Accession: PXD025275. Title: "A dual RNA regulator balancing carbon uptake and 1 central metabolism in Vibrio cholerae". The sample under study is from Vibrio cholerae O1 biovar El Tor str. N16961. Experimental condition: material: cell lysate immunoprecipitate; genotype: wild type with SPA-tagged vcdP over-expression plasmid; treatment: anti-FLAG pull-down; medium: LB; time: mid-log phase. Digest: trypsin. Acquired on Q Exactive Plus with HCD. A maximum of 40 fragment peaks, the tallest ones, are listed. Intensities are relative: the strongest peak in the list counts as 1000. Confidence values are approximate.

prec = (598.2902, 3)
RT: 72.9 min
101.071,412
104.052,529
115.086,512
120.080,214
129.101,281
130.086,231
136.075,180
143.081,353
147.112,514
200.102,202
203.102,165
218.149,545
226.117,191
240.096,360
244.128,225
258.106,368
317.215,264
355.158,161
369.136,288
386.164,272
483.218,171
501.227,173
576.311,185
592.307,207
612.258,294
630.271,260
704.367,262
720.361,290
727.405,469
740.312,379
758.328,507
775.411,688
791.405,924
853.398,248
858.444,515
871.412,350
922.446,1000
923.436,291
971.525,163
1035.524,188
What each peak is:
- 147.11: y1+ +K
- 218.15: y2+ +A
- 317.22: y3+ +V
- 592.31: y5+ +QM[+15.9949]
- 720.36: y6+ +Q
- 791.41: y7+ +A
- 922.45: y8+ +M
- 1035.52: y9+ +I
- 143.08: b2+ +AA
- 244.13: b3+ +T
- 501.23: b5+ +EQ
- 630.27: b6+ +E
- 758.33: b7+ +Q
- 871.41: b8+ +I
- 129.10: y1-H2O+
- 130.09: y1-NH3+
- 727.41: y7-CH4SO+
- 858.44: y8-CH4SO+
- 971.53: y9-CH4SO+
- 226.12: b3-H2O+
- 355.16: b4-H2O+
- 483.22: b5-H2O+
- 612.26: b6-H2O+
- 740.31: b7-H2O+
- 853.40: b8-H2O+
- 115.09: a2+
- 200.10: internal AQ
- 240.10: internal EQ-H2O
- 258.11: internal EQ
- 386.16: internal QEQ
- 101.07: Imm-Q
- 104.05: Imm-M
What it could be:
#1 AATEQEQIMAQQM[+15.9949]VAK | 75%
#2 AATEQEQIM[+15.9949]AQQMVAK | 20%
From protein: Polymerase nucleotidyl transferase domain-containing protein (VC_1210, Q9KSP6)